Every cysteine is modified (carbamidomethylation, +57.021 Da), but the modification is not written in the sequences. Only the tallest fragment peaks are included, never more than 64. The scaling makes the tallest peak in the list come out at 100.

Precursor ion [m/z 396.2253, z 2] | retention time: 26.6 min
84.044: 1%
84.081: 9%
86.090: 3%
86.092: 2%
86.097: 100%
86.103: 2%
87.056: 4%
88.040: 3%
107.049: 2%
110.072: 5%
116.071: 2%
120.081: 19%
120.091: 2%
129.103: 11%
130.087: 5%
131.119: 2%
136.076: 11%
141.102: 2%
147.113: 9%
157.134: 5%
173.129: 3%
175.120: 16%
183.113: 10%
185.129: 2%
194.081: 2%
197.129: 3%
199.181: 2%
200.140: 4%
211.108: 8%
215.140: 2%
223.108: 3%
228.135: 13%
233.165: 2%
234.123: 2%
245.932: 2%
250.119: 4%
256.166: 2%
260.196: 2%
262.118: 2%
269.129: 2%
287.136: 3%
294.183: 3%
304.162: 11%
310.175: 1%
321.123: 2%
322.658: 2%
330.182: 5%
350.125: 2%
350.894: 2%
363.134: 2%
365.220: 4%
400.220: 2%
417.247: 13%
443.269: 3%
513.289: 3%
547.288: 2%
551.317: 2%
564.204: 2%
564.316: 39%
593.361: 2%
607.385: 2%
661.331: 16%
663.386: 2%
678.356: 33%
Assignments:
175.120 y1 +R
304.162 y2 +E
417.247 y3 +L
564.316 y4 +F
663.386 y5 +V
228.135 b3 +GAV
287.136 y2-NH3
400.220 y3-NH3
547.288 y4-NH3
200.140 a3
84.044 imm. E-H2O
86.097 imm. L/I
120.081 imm. F
Peptide call: GAVFLER
ID confidence: 98%
PTMs: none | Formula: C36H58N10O10 | Precursor mass error: +2.9 ppm | Share of listed intensity explained: 51% | Cleavages seen: 5 of 6 | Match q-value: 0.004 | Order taken from the database: G1-A2

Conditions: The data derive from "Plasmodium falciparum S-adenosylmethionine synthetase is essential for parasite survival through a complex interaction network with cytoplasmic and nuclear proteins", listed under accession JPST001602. Sample details: organism: Plasmodium falciparum; strain: NF54; extract: streptavidin pull-down of biotinylated proteins; method: nanoLC-MS/MS Orbitrap Exploris 480 DDA positive mode. Cleaved with trypsin. MS/MS fragmentation: HCD.